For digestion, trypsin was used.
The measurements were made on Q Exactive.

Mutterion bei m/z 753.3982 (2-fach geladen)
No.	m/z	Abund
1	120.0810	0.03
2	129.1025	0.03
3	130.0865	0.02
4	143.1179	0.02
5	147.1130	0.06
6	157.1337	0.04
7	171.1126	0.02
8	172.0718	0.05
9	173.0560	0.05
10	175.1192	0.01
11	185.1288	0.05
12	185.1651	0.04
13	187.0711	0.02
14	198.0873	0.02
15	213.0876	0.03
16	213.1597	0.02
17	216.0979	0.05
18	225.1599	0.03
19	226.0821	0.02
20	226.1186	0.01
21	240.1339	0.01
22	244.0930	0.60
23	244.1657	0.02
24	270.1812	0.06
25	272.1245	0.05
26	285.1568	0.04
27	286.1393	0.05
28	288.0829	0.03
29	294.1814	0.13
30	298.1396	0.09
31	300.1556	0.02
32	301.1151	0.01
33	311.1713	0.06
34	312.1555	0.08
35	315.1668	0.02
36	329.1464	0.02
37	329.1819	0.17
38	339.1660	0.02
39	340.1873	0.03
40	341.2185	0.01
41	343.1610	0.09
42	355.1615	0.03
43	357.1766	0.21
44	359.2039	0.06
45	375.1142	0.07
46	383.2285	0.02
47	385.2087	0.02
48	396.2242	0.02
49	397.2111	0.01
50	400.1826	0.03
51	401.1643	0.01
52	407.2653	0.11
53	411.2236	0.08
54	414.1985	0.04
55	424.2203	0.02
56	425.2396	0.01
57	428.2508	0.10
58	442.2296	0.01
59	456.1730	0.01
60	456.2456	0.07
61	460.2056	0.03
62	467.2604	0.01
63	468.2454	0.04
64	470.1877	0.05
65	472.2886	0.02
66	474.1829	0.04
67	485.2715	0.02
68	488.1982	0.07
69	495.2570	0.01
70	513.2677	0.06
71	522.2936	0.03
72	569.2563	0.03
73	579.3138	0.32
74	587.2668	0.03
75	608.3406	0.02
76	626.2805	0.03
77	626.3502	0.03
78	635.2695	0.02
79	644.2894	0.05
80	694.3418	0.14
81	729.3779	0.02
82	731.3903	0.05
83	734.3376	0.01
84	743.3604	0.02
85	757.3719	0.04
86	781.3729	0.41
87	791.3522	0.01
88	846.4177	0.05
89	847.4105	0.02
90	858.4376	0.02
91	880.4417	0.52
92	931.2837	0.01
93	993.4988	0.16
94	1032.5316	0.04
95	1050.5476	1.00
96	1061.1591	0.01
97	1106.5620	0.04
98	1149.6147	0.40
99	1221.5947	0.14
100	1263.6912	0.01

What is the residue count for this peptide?
15 amino acid residues.

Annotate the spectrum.
y(1) 147.1130
y(2) 294.1814
y(3) 407.2653
y(4) 522.2936
y(5) 579.3138
y(6) 694.3418
y(7) 781.3729
y(8) 880.4417
y(10) 1050.5476
y(11) 1149.6147
b(2) 173.0560
b(3) 244.0930
b(4) 357.1766
b(5) 456.2456
b(6) 513.2677
b(7) 626.3502
y(1)-H2O 129.1025
y(1)-NH3 130.0865
y(10)-H2O 1032.5316
b(3)-H2O 226.0821
b(4)-H2O 339.1660
b(6)-H2O 495.2570
b(7)-H2O 608.3406
a(3) 216.0979
a(4) 329.1819
a(5) 428.2508
a(6) 485.2715
GI-CO internal 143.1179
AL-CO internal 157.1337
GI internal 171.1126
AL internal 185.1288
LV-CO internal 185.1651
DA internal 187.0711
LV internal 213.1597
LVG internal 270.1812
GDL internal 286.1393
DGD internal 288.0829
DAL internal 300.1556
ALVG internal 341.2185
SDGD internal 375.1142
DGDL internal 401.1643
immonium F 120.0810

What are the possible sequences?
GDALVGIVSDGDLFK [confident, 99%]

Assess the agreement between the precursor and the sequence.
The expected m/z is 753.3959, making the error +3.0 ppm.

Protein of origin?
CBS domain protein (FUT82_10770, A0A0B7H1T4, Treponema phagedenis), residues 115 to 129.